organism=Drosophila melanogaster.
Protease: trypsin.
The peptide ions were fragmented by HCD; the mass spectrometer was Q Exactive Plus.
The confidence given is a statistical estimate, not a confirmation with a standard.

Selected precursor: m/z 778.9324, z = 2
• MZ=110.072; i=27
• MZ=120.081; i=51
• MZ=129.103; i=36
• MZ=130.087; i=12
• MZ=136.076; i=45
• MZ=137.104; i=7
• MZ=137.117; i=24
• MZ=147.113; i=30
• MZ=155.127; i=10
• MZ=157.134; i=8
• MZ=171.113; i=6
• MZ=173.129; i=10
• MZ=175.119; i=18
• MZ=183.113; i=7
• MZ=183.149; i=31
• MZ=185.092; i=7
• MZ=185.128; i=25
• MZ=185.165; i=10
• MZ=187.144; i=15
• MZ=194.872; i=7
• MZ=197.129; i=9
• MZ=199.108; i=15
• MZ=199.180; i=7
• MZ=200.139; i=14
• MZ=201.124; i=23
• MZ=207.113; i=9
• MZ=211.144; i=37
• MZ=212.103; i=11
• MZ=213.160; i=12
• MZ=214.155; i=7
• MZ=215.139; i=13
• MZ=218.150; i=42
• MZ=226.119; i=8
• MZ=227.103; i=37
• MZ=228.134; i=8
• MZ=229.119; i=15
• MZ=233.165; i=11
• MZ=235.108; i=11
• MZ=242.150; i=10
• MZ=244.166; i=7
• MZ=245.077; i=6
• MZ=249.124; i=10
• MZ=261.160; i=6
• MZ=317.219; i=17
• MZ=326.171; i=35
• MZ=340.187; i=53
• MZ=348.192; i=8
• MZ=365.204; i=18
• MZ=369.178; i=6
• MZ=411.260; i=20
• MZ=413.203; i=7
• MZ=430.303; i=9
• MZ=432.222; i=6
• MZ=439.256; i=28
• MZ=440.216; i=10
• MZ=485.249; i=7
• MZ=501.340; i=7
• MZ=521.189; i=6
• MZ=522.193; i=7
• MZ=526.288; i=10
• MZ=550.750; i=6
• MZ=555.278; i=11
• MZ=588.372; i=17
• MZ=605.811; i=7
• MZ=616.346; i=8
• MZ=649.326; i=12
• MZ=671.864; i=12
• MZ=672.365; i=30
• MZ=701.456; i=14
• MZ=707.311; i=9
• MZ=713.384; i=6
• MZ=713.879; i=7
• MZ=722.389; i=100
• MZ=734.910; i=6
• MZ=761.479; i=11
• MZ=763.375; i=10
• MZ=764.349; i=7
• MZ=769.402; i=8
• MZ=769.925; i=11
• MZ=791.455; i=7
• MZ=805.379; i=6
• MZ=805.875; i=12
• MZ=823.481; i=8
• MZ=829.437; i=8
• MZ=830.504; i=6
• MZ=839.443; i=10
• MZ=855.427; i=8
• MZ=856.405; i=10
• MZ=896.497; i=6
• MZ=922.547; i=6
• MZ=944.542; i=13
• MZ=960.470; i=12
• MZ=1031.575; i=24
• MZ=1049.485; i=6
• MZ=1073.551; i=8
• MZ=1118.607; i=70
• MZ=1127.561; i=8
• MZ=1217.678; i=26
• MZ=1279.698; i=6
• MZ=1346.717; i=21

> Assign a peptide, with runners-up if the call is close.
1. LPEVSSNEISALVAK (confidence 99%)

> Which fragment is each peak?
129.103 = y1-H2O, 130.087 = y1-NH3, 147.113 = y1, 157.134 = internal AL-CO, 171.113 = internal VA, 183.149 = a2, 185.128 = internal AL, 185.165 = internal LV-CO, 199.108 = internal PE-CO, 200.139 = y2-H2O, 201.124 = y2-NH3, 211.144 = b2, 213.160 = internal LV, 218.150 = y2, 227.103 = internal PE, 229.119 = internal EV, 317.219 = y3, 326.171 = internal PEV, 340.187 = b3, 411.260 = a4, 413.203 = internal PEVS, 430.303 = y4, 439.256 = b4, 501.340 = y5, 526.288 = b5, 588.372 = y6, 701.456 = y7, 713.384 = y14-H2O²⁺, 713.879 = y14-NH3²⁺, 722.389 = y14²⁺, 769.925 = precursor-H2O²⁺, 830.504 = y8, 856.405 = b8, 944.542 = y9, 1031.575 = y10, 1118.607 = y11, 1127.561 = b11, 1217.678 = y12, 1346.717 = y13

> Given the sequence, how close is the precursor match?
The error is +2.9 ppm relative to the theoretical m/z of 778.9301.

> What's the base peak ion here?
m/z: 722.389 | Ion: y14²⁺ | Description: the last 14 residues (PEVSSNEISALVAK), charge 2+

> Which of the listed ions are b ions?
b2, b3, b4, b5, b8 and b11.

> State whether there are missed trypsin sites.
The peptide contains none.